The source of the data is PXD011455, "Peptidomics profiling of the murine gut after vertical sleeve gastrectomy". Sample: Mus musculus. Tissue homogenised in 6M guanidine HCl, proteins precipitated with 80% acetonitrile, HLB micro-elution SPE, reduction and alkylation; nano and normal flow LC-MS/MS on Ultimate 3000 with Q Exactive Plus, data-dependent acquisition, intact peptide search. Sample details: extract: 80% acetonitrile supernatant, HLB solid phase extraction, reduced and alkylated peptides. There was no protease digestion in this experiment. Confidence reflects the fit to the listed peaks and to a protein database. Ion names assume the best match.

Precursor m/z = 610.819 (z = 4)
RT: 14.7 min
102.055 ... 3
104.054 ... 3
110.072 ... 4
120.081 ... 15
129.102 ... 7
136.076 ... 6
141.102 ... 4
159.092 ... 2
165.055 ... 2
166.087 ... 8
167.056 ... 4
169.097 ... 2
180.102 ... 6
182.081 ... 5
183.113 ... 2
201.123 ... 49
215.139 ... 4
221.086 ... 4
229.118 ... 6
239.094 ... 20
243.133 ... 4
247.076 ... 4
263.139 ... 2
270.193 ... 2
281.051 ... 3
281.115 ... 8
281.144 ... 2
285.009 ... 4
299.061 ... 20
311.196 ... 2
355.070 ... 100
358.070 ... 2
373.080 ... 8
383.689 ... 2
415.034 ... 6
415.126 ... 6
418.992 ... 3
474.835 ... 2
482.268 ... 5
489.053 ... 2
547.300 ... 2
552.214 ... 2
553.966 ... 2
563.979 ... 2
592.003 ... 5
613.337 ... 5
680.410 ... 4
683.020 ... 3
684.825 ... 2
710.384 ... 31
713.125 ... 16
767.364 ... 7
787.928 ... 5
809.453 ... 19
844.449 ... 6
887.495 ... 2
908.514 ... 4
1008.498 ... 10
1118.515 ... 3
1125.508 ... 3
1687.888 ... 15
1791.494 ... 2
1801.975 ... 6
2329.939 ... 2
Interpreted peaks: 102.055 Imm-E, 104.054 Imm-M, 110.072 Imm-H, 120.081 Imm-F, 159.092 Imm-W, 166.087 y1, 201.123 a2, 229.118 b2, 281.115 y2, 710.384 b6, 809.453 b7, 908.514 b8, 1118.515 y8, 1801.975 b15
ID: DLLRPDVVLETAWRHNIMDF, strong
Mods: none
Monoisotopic mass: 2439.2369 Da
Share of listed intensity explained: 32%
Backbone bonds with an ion: 8 of 19
Observed mass: 2439.247 Da
Residues whose order the peaks leave open: D1-L2, L3-D6, L9-A12, W13-H15, N16-M18